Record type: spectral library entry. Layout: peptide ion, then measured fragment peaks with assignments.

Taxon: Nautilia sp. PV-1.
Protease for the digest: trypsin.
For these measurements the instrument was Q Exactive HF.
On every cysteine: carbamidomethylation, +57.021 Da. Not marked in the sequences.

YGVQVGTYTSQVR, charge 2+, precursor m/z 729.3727
101.0710=4% <imm(Q)>
117.1021=1%
129.1021=2% <internal-GV-CO>
136.0756=9% <imm(Y)>
157.0968=2% <internal-GV>
175.1186=6% <y1>
183.1123=3%
193.0969=1% <a2>
200.1390=8% <internal-VQ-CO>
211.1072=1%
221.0916=19% <b2>
228.1338=14% <internal-VQ>
275.1391=5%
285.1553=12% <internal-GVQ>
292.1646=3% <a3>
301.1869=1%
320.1597=12% <b3>
327.2015=1% <internal-VQV>
337.1865=7%
374.1693=3%
374.2053=3%
384.2227=3% <internal-GVQV>
386.1698=3%
391.2326=1%
403.1956=3%
420.2223=3% <a4>
430.2075=2% <b4-H2O>
431.1904=5% <b4-NH3>
448.2179=16% <b4>
489.2770=7% <y4>
502.2645=5%
519.2913=5% <a5>
529.2742=1% <b5-H2O>
547.2858=5% <b5>
551.7831=3%
560.7899=11% <y10-H2O²⁺>
569.7936=1% <y10²⁺>
590.3239=9% <y5>
753.3862=15% <y6>
854.4353=14% <y7>
893.4449=9% <y8-H2O>
911.4559=100% <y8>
992.5168=3% <y9-H2O>
1010.5247=46% <y9>
1120.5760=1% <y10-H2O>
1121.5594=8% <y10-NH3>
1138.5815=19% <y10>
1294.6681=1% <y12>
Certainty: 0.99

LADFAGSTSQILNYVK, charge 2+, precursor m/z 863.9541
120.0810=22% <imm(F)>
129.1022=5% <y1-H2O>
130.0863=4% <y1-NH3>
134.0602=4%
135.0439=4%
136.0756=17% <imm(Y)>
147.1129=15% <y1>
157.1335=20% <a2>
175.1189=5%
180.0653=12%
181.0488=8%
185.1282=27% <b2>
196.0965=5%
201.1232=11%
211.1434=3%
219.1125=11% <internal-FA>
221.0918=22%
222.0761=3%
228.1341=4% <internal-LN>
229.1179=13%
235.1071=23% <internal-DF-CO>
239.1025=9%
240.0864=4%
246.1808=11% <y2>
257.1128=3%
263.1023=17% <internal-DF>
275.1232=4%
281.1127=38%
299.1233=100%
300.1551=65% <b3>
317.1333=28%
326.1701=4%
334.1392=32% <internal-ADF>
342.2020=8%
371.1922=5%
391.1600=8% <internal-DFAG>
391.1956=3% <internal-LNY>
402.2450=9%
405.1770=19% <internal-ADFA>
409.2437=13% <y3>
419.2288=19% <a4>
447.2228=9% <b4>
473.2387=9%
490.2649=10% <a5>
506.2592=4% <y4-NH3>
518.2597=10% <b5>
523.2867=31% <y4>
619.3434=4% <y5-NH3>
636.3708=23% <y5>
707.7530=3%
749.4523=12% <y6>
943.5364=3%
964.5533=24% <y8>
965.5430=5%
1063.5433=3%
1065.5984=21% <y9>
1152.6234=24% <y10>
1191.6316=4% <y11-H2O>
1192.6228=4% <y11-NH3>
1209.6461=93% <y11>
1262.6677=3% <y12-H2O>
1280.6853=48% <y12>
1427.7598=7% <y13>
1542.7809=4% <y14>
Certainty: 0.99

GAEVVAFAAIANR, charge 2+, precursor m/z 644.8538
101.0713=14% <a2>
102.0552=6% <imm(E)>
110.0714=6%
119.8993=3%
120.0809=12% <imm(F)>
129.0658=25% <b2>
129.1023=28%
130.0860=4%
136.0755=24%
147.1125=15%
159.0915=3%
171.1492=3%
175.1188=15% <y1>
187.1436=6%
197.1279=3%
201.1234=5% <internal-EV-CO>
215.0863=16%
215.0995=21%
215.1384=5%
218.5376=4%
228.1345=4%
229.1178=7% <internal-EV>
244.1648=7%
258.1080=56% <b3>
289.1615=6% <y2>
290.1491=3% <internal-AFA>
294.1806=26%
297.0712=5%
303.3224=5%
312.1545=5%
315.0814=4%
315.2030=4%
329.1817=16% <a4>
350.1340=16%
357.1761=38% <b4>
360.1972=13% <y3>
383.1909=4%
409.2054=4%
410.2101=12%
428.2136=12%
428.2490=5%
470.2108=6%
473.2816=19% <y4>
481.2453=4%
544.3193=29% <y5>
615.3561=40% <y6>
626.2991=4%
762.4225=52% <y7>
833.4602=100% <y8>
836.4503=4%
932.5294=64% <y9>
1031.6031=5% <y10>
1074.5291=4%
Certainty: 0.99

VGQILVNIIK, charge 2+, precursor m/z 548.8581
101.0711=46% <imm(Q)>
110.0712=11%
119.3150=7%
120.0807=43%
129.1020=51% <a2>
130.0860=23% <y1-NH3>
136.0753=100%
147.1126=32% <y1>
154.4591=7%
157.0967=14% <b2>
169.0607=7%
174.1236=9%
175.1189=7%
183.1488=12%
186.0870=26%
197.1279=30%
200.1398=7%
211.1436=31%
214.1181=24%
215.1387=60%
227.1748=8%
228.1337=11%
233.1638=11%
234.1443=13%
260.1957=28% <y2>
283.1431=10%
285.1547=70% <b3>
299.1701=10% <internal-GQI>
303.3268=25%
310.2119=10%
327.2015=47% <internal-LVN>
333.2122=14%
341.2168=7% <internal-NII>
398.2382=8% <b4>
440.2863=33% <internal-ILVN>
461.8083=46%
487.3212=38% <y4>
517.2415=7%
517.4180=7%
534.2330=24%
543.3481=73%
553.3667=10%
586.3897=58% <y5>
686.3086=10%
690.4153=12%
699.4727=78% <y6>
750.3073=10%
812.5571=53% <y7>
853.4799=9%
980.6124=9% <y9-NH3>
997.6361=33% <y9>
Certainty: 0.99

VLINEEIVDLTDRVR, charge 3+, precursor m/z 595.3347
102.0553=4% <imm(E)>
110.0716=4%
120.0810=33%
120.0854=4%
129.1020=22%
136.0754=30%
147.1125=7%
175.1184=8% <y1>
185.1645=58% <a2>
187.1440=5% <internal-LT-CO>
199.1801=7%
213.1594=32% <b2>
214.2585=49%
215.1384=13% <internal-LT>
221.0851=4%
239.1131=4%
244.0925=7% <internal-NE>
258.1440=4%
285.0084=12%
287.0069=6%
299.0610=5%
355.0690=28%
357.0679=35%
380.2262=33% <y6²⁺>
430.2863=13% <y3>
486.2191=4% <internal-INEE>
543.8145=20% <y9²⁺>
608.3374=17% <y10²⁺>
672.8538=7% <y11²⁺>
673.3592=14%
705.3564=4%
718.2542=4%
721.3649=18% <y12-NH3²⁺>
729.8790=80% <y12²⁺>
759.4468=7% <y6>
777.9114=7% <y13-NH3²⁺>
786.4211=100% <y13²⁺>
842.9618=15% <y14²⁺>
857.4534=5% <y7-NH3>
956.5156=4% <y8-NH3>
1055.5311=6%
Certainty: 0.99